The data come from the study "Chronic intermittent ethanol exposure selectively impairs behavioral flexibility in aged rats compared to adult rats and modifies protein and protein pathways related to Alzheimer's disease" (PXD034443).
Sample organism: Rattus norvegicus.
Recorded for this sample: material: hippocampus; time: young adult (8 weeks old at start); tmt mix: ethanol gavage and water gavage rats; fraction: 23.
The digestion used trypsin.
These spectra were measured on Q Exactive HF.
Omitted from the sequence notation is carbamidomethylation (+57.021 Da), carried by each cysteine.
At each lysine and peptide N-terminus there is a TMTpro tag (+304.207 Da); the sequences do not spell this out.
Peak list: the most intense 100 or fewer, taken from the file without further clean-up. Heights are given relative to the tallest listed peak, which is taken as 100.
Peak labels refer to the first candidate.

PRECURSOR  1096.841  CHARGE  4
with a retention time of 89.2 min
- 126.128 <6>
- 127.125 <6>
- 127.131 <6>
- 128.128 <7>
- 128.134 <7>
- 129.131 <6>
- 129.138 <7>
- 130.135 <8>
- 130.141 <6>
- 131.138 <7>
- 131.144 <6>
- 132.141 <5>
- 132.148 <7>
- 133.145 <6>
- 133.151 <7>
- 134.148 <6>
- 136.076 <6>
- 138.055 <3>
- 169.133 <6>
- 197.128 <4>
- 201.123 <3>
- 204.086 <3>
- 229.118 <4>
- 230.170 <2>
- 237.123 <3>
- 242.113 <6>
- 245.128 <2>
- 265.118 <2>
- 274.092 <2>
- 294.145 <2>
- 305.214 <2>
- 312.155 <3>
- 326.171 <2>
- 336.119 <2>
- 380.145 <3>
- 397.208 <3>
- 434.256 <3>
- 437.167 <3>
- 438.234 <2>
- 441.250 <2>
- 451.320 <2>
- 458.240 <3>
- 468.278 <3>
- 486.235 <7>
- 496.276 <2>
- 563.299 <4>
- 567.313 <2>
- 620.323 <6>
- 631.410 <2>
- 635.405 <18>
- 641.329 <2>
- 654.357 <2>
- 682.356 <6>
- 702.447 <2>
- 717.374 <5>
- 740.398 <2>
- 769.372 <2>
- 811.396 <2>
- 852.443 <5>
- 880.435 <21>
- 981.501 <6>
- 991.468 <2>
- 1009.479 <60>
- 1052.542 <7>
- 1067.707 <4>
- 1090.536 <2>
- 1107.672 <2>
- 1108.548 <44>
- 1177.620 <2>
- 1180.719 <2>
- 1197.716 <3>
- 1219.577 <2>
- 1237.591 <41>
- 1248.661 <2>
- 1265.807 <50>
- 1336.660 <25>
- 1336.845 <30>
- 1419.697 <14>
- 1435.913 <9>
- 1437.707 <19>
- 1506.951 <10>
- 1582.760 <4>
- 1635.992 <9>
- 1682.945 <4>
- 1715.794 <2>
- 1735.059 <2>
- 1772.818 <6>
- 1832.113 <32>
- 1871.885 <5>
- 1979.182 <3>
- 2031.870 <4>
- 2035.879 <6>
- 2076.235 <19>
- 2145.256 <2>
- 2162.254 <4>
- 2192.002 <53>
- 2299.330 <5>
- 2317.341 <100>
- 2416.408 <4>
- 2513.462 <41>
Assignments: y1 +K (451.320) | y3 +PS (635.405) | y4 +K (1067.707) | y6 +PT (1265.807) | y7 +A (1336.845) | y8 +V (1435.913) | y9 +A (1506.951) | y10 +E (1635.992) | y11 +V (1735.059) | y12 +P (1832.113) | y13 +F (1979.182) | y14 +P (2076.235) | y17 +PGS (2317.341) | y18 +V (2416.408) | y19 +P (2513.462) | b1 +E (434.256) | b2 +E (563.299) | b3 +G (620.323) | b4 +P (717.374) | b5 +Y (880.435) | b6 +E (1009.479) | b7 +V (1108.548) | b8 +E (1237.591) | b9 +V (1336.660) | b10 +T (1437.707) | b12 +YD (1715.794) | b13 +G (1772.818) | b14 +V (1871.885) | y15-H2O (2145.256) | y17-H2O (2299.330) | b6-H2O (991.468) | b7-H2O (1090.536) | b8-H2O (1219.577) | b10-H2O (1419.697) | b11-H2O (1582.760) | a5 (852.443) | internal VP-CO (169.133) | internal VP (197.128) | internal VT (201.123) | internal EV (229.118) | internal TY-CO (237.123) | internal PGS (242.113) | internal PF (245.128) | internal TY (265.118) | internal PVE (326.171) | internal YDG (336.119) | internal TYD (380.145) | internal PVEA (397.208) | internal TYDG (437.167) | internal PVPGS (438.234) | internal PFPV (441.250) | internal PGSPF (486.235) | internal PVEAV (496.276) | internal PVEAVA (567.313) | internal PTK (631.410) | internal PFPVEA (641.329) | internal APTK (702.447) | immonium Y (136.076) | whole tag (305.214) | reporter (126.128) | reporter (127.125) | reporter (127.131) | reporter (128.128) | reporter (128.134) | reporter (129.131) | reporter (129.138) | reporter (130.135) | reporter (130.141) | reporter (131.138) | reporter (131.144) | reporter (132.141) | reporter (132.148) | reporter (133.145) | reporter (133.151) | reporter (134.148)
Call: EEGPYEVEVTYDGVPVPGSPFPVEAVAPTKPSK
Match confidence: 99%
Modified residues: only the fixed ones | Formula: C183[13C]21H314N38[15N]6O61 | Theoretical neutral mass: 4383.3348 Da | Share of listed intensity explained: 86% | Backbone bonds with an ion: 27 of 32 | From protein: Filamin A (Flna, A0A8I5ZV49) | Protein positions: 1037-1069 | Protein's organism: Rattus norvegicus